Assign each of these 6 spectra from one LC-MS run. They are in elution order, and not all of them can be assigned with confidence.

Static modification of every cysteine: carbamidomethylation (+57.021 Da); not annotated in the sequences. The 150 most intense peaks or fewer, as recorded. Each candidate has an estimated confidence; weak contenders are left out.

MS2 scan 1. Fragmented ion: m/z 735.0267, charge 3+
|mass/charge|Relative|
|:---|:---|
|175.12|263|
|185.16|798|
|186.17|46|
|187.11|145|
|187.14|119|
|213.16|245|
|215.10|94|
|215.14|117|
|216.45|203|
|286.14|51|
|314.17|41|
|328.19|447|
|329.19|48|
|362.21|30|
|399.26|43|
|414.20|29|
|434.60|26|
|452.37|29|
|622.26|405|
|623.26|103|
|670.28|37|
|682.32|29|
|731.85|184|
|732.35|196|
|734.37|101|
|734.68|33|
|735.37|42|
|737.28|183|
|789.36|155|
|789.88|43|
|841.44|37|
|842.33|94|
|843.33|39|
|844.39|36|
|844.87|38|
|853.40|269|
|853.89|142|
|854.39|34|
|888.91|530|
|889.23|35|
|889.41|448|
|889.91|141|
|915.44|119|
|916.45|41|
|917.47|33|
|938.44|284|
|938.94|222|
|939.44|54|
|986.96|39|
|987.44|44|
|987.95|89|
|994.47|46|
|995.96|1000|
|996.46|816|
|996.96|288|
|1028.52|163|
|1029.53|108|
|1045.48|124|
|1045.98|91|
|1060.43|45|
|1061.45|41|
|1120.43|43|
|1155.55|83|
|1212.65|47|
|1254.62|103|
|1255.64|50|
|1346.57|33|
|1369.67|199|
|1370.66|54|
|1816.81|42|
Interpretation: not identified
Precursor neutral mass: 2202.058 Da

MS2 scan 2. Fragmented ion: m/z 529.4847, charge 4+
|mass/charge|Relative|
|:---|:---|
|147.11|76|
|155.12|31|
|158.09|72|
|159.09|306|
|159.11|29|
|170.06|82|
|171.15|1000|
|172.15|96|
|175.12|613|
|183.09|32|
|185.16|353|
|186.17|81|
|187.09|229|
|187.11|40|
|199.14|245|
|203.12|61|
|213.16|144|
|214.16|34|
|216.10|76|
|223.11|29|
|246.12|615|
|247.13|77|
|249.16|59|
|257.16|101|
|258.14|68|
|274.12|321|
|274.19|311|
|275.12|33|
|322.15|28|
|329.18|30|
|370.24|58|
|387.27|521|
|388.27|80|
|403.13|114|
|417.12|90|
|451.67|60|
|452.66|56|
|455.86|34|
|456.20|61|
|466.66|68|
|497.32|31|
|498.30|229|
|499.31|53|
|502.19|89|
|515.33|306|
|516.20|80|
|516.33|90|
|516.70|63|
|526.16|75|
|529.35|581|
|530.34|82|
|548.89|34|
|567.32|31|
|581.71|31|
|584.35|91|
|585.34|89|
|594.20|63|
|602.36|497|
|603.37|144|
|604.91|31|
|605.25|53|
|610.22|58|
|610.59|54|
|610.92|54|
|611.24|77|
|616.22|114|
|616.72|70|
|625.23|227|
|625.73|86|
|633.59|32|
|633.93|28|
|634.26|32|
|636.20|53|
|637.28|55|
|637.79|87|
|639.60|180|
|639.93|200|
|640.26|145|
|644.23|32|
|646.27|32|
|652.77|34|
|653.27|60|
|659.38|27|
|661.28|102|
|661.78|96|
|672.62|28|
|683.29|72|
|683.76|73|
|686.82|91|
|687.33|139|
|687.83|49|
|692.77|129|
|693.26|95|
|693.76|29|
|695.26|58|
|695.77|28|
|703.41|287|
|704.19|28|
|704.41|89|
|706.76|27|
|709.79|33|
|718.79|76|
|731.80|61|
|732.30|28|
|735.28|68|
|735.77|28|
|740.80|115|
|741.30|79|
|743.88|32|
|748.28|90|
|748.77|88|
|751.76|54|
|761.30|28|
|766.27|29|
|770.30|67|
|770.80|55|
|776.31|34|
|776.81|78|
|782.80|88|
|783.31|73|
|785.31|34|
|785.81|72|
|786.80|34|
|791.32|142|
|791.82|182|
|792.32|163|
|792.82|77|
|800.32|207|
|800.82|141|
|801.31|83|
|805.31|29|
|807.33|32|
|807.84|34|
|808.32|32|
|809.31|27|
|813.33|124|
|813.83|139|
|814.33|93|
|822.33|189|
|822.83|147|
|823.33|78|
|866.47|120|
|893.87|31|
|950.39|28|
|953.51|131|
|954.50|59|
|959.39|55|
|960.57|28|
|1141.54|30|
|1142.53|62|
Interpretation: VVSWYDNEMSYTSQLVR with a calcium ion in place of two protons (+37.947 Da) (unlocalised) [0.90]
Source protein: Glyceraldehyde-3-phosphate dehydrogenase (gapC, Q8DVV3) | Precursor neutral mass: 2113.910 Da
Identified fragments: 175.12 y1, 274.19 y2, 387.27 y3, 515.33 y4, 602.36 y5, 703.41 y6, 866.47 y7, 953.51 y8, 683.29 y11^2, 740.80 y12^2, 822.33 y13^2, 199.14 b2, 158.09 y1-NH3, 257.16 y2-NH3, 370.24 y3-NH3, 497.32 y4-H2O, 498.30 y4-NH3, 584.35 y5-H2O, 585.34 y5-NH3, 731.80 y12-H2O^2, 813.33 y13-H2O^2, 813.83 y13-NH3^2, 950.39 y15-NH3^2, 171.15 a2, 159.11 int(VS-CO), 185.16 int(LV-CO), 187.11 int(VS), 213.16 int(LV), 216.10 int(SQ), 246.12 int(SW-CO), 274.12 int(SW), 329.18 int(SQL), 159.09 W immonium, 172.15 a2+i, 186.17 int(LV-CO)+i, 214.16 int(LV)+i, 247.13 int(SW-CO)+i, 275.12 int(SW)+i, 388.27 y3+i, 499.31 y4-NH3+i, 516.33 y4+i, 603.37 y5+i, 704.41 y6+i, 732.30 y12-H2O^2+i, 741.30 y12^2+i, 814.33 y13-NH3^2+i, 822.83 y13^2+i, 823.33 y13^2+2i

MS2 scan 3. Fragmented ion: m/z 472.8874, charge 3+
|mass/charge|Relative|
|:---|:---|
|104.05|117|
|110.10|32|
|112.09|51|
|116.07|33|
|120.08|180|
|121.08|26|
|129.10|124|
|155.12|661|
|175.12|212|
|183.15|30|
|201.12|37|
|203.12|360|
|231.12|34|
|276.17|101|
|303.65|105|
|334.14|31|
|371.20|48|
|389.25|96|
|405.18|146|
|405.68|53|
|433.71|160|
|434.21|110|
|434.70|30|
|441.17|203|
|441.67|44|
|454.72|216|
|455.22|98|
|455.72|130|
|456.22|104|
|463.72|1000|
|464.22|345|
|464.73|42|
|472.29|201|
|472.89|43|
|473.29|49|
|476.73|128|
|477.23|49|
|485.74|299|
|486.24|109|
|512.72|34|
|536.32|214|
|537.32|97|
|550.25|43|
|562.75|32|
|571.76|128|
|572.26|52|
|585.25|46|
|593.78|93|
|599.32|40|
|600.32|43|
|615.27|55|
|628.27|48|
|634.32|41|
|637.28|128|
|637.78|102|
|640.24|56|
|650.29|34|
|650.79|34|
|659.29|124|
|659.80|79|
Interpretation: VMTDPIADFLTR and a calcium ion in place of two protons (+37.947 Da), position not fixed by the fragments [0.90]
Source protein: Small ribosomal subunit protein uS8 (rpsH, Q8DS27) | Precursor neutral mass: 1415.640 Da
Identified fragments: 175.12 y1, 276.17 y2, 389.25 y3, 536.32 y4, 485.74 y8^2, 593.78 y10^2, 659.29 y11^2, 231.12 b2, 476.73 y8-H2O^2, 650.29 y11-H2O^2, 203.12 a2, 472.89 p^3, 104.05 M immonium, 112.09 R-NH3 immonium, 120.08 F immonium, 121.08 F immonium+i, 477.23 y8-H2O^2+i, 486.24 y8^2+i, 537.32 y4+i, 650.79 y11-H2O^2+i, 659.80 y11^2+i

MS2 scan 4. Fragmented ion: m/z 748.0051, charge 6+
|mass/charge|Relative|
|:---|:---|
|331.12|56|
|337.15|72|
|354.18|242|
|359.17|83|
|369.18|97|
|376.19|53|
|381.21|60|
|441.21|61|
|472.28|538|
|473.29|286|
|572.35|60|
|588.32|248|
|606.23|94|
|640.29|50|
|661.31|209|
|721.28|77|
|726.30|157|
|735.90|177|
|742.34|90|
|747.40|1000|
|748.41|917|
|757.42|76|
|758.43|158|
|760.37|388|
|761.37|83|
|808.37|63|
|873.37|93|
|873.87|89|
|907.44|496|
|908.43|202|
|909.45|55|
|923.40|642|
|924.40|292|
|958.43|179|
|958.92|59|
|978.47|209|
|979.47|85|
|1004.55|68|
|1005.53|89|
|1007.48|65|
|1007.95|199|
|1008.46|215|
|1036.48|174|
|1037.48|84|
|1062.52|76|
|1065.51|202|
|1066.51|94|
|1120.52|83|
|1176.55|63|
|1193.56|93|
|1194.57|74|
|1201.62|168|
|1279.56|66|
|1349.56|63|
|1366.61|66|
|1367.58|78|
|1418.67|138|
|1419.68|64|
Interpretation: RQNFDFDLNESPEMPAAEPQQTQSSSEPQQSAFGDWNLR selected as M+1 [0.80]; alternatively something unlisted [0.20]
Precursor neutral mass: 4481.987 Da (M+1 peak)
Identified fragments: 588.32 y4, 760.37 y6, 907.44 y7, 978.47 y8, 1065.51 y9, 1193.56 y10, 1418.67 y12, 661.31 b5, 808.37 b6, 923.40 b7, 1036.48 b8, 1279.56 b10, 640.29 b10^2, 1366.61 b11, 1176.55 y10-NH3, 1349.56 b11-NH3, 331.12 int(NES), 354.18 int(PQQ), 369.18 int(PAAE), 441.21 int(PQQS), 761.37 y6+i, 924.40 b7+i, 979.47 y8+i, 1037.48 b8+i, 1066.51 y9+i, 1194.57 y10+i, 1419.68 y12+i

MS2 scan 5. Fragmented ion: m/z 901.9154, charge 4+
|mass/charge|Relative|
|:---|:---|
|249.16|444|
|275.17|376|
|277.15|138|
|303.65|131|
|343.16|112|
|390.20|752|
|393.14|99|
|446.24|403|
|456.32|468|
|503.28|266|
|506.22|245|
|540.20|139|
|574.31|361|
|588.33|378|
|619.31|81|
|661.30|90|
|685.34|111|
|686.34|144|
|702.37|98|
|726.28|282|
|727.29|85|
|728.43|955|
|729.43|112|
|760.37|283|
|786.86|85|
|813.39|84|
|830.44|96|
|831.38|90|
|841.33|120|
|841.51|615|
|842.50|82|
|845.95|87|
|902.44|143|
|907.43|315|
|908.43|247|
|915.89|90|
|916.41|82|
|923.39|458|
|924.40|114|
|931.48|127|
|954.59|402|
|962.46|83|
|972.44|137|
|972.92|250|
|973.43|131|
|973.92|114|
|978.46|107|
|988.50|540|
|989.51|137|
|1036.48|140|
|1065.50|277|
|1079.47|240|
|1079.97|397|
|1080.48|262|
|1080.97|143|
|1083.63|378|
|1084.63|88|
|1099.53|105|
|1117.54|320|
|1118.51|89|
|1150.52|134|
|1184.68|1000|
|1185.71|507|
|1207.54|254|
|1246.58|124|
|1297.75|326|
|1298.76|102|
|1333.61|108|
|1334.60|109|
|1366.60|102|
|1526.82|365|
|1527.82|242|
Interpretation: HGESEWNKAN[+0.9840]LFTGWADVDLSEEGTQQAIDAGK [0.55]; alternatively HGESEWN[+0.9840]KANLFTGWADVDLSEEGTQQAIDAGK [0.35]
Localization is not certain.
Source protein: 2,3-bisphosphoglycerate-dependent phosphoglycerate mutase (gpmA, P59161) | Precursor neutral mass: 3603.632 Da
Identified fragments (top candidate): 275.17 y3, 390.20 y4, 503.28 y5, 574.31 y6, 702.37 y7, 830.44 y8, 931.48 y9, 988.50 y10, 1117.54 y11, 1246.58 y12, 1333.61 y13, 1065.50 y29^3, 540.20 b5, 726.28 b6, 786.86 b14^2, 972.92 b17^2, 1079.97 b19^2, 685.34 y7-NH3, 1099.53 y11-H2O, 1036.48 y20-H2O^2, 727.29 b6+i, 973.43 b17^2+i, 989.51 y10+i, 1080.48 b19^2+i, 1080.97 b19^2+2i

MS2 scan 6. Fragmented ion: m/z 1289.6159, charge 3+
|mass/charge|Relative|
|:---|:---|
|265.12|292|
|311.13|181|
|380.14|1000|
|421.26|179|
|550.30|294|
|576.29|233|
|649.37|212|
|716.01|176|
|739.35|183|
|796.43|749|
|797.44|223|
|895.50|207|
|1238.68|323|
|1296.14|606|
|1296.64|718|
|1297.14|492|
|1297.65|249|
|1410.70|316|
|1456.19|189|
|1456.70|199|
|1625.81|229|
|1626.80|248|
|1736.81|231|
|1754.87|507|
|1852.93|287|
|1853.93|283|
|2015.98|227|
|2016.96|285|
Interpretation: TYDFSAGDVGYVPNVAGHYVQNTGDETLVFVEVFR selected as M+1 [0.90]
Elemental formula: C176H253N43O56 | Matched intensity: 79% | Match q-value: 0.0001 | Source protein: Oxalate decarboxylase family bicupin (IGS65_008370, A0AAX1K1N7) | Precursor neutral mass: 3865.826 Da (M+1 peak)
Identified fragments: 421.26 y3, 550.30 y4, 649.37 y5, 796.43 y6, 895.50 y7, 1238.68 y10, 1410.70 y12, 1625.81 y14, 1852.93 y16, 2015.98 y17, 1296.14 y23^2, 265.12 b2, 380.14 b3, 576.29 int(PNVAGH), 797.44 y6+i, 1296.64 y23^2+i, 1297.14 y23^2+2i, 1297.65 y23^2+3i, 1626.80 y14+i, 1853.93 y16+i

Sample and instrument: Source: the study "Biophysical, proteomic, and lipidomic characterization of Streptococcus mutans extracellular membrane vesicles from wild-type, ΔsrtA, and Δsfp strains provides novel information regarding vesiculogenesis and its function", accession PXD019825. Taxonomy: Streptococcus mutans serotype C. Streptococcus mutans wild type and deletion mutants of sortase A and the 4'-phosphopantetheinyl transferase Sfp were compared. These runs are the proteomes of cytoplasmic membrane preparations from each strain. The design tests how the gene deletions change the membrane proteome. Conditions of this sample: material: cytoplasmic membrane; medium: Terleckyj defined medium; genotype: srtA deletion. The peptides come from proteins digested with trypsin. Instrument: Q Exactive HF.